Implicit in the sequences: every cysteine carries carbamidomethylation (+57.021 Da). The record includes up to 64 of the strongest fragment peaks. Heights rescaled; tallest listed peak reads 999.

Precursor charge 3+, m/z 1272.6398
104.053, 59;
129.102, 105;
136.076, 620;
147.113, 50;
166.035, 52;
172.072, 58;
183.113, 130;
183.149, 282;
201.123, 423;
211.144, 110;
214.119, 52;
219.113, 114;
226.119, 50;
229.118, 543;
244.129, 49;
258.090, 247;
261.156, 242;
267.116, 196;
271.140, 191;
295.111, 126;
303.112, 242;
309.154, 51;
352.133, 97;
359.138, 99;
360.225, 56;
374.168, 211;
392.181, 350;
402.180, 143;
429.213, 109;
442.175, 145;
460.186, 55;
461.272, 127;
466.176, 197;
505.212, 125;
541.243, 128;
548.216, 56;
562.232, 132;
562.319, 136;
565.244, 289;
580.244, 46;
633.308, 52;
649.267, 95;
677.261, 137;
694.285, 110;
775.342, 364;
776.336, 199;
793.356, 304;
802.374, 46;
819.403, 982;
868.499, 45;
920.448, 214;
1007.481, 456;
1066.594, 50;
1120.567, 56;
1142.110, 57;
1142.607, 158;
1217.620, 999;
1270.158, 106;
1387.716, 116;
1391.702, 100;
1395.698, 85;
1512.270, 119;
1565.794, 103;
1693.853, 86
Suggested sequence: EVYMGNVIQGGEGQAPTRQATLGAGLPISTPCTTVNK
Chance of being right: 0.99
Formula: C162H267N47O55S2 | Monoisotopic mass: 3814.8982 Da | Error: -0.2 ppm | Protein's organism: Mus musculus | Order not shown by the fragments: E1-V2, M4-G5, I8-Q9, G10-E12, G13-A15, P16-A24, G25-L26, P31-C32
Marked peaks: {"104.053": "immonium M", "129.102": "y1-H2O", "136.076": "immonium Y", "147.113": "y1", "172.072": "int. GN", "183.149": "int. LP-CO", "201.123": "a2", "211.144": "int. LP", "214.119": "int. NV", "229.118": "b2", "244.129": "y2-NH3", "258.090": "int. PC", "261.156": "y2", "267.116": "int. YM-CO", "271.140": "int. GNV", "295.111": "int. YM", "303.112": "int. MGN", "352.133": "int. YMG", "359.138": "int. TPC", "360.225": "y3", "374.168": "b3-H2O", "392.181": "b3", "402.180": "int. MGNV", "460.186": "int. TPCT", "461.272": "y4", "466.176": "int. YMGN", "505.212": "b4-H2O", "562.232": "b5-H2O", "562.319": "y5", "580.244": "b5", "677.261": "b6-NH3", "694.285": "b6", "775.342": "b7-H2O", "776.336": "b7-NH3", "793.356": "b7", "802.374": "y7-NH3", "819.403": "y7", "920.448": "y8", "1007.481": "y9", "1120.567": "y10", "1142.110": "y22++", "1217.620": "y11", "1270.158": "y25++", "1387.716": "y13", "1391.702": "y28++", "1512.270": "y30++"}

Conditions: The specimen is from Mus musculus. The sample: fraction: SAX fraction pH 3. Protease for the digest: trypsin. Fragmentation used: HCD.